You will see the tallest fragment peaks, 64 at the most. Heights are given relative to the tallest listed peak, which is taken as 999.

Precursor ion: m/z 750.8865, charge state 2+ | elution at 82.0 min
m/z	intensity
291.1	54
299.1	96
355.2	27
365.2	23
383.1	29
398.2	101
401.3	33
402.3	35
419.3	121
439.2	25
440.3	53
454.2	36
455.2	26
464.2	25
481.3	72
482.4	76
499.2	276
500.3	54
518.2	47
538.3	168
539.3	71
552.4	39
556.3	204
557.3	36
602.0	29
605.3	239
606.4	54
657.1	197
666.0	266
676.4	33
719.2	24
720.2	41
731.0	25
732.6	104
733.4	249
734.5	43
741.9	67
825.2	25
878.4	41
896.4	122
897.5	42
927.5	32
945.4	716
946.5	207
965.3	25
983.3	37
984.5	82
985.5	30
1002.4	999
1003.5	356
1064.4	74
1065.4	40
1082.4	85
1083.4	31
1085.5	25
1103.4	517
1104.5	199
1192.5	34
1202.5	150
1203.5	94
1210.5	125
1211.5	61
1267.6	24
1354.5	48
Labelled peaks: y11 1002.4 | y10 945.4 | y12 1103.4 | y11 isotope 1003.5 | b5 499.2 | y14²⁺ 666.0 | y8 733.4 | y6 605.3 | y10 isotope 946.5 | b6 556.3 | y12 isotope 1104.5 | b6-H2O 538.3 | y13 1202.5 | b13 1210.5 | b10 896.4 | y4 419.3 | b4 398.2 | b3 299.1 | y13 isotope 1203.5 | b12 1082.4 | y11-H2O 984.5 | b5-NH3 482.4 | b12-H2O 1064.4 | b5-H2O 481.3 | parent-H2O²⁺ 741.9 | b13 isotope 1211.5 | y6 isotope 606.4 | y3 291.1 | b15 1354.5 | y5 518.2 | y8 isotope 734.5 | b10 isotope 897.5 | b10-H2O 878.4 | b12-H2O isotope 1065.4 | y12²⁺ 552.4 | b6 isotope 557.3 | y4-NH3 402.3 | b13-H2O 1192.5 | y7 676.4 | y10-H2O 927.5 | b12 isotope 1083.4 | y11-H2O isotope 985.5 | b9 825.2 | y12-H2O 1085.5 | b14 1267.6
Match: AVQVTGPDGASVQGSK
P(correct): 99%
Mods: none; Elemental formula: C62H105N19O24; Theoretical neutral mass: 1499.7580 Da; Error: +0.3 ppm; Matched intensity: 88%; Bond coverage: 13 of 15; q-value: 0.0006; Observed mass: 1499.758 Da

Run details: In terms of species, the sample is from Lathyrus oleraceus. Sample conditions: strain: k-3358 (low responsive); material: root; treatment: Rhizobium leguminosarum bv. viciae RCAM 1026 + arbuscular mycorrhizal fungi; time: 4 weeks growth; medium: non-sterile soil. Digestion enzyme: trypsin. Fragmentation by CID; spectra measured on LTQ Orbitrap. MS2 resolution: low (0.5 m/z tolerance).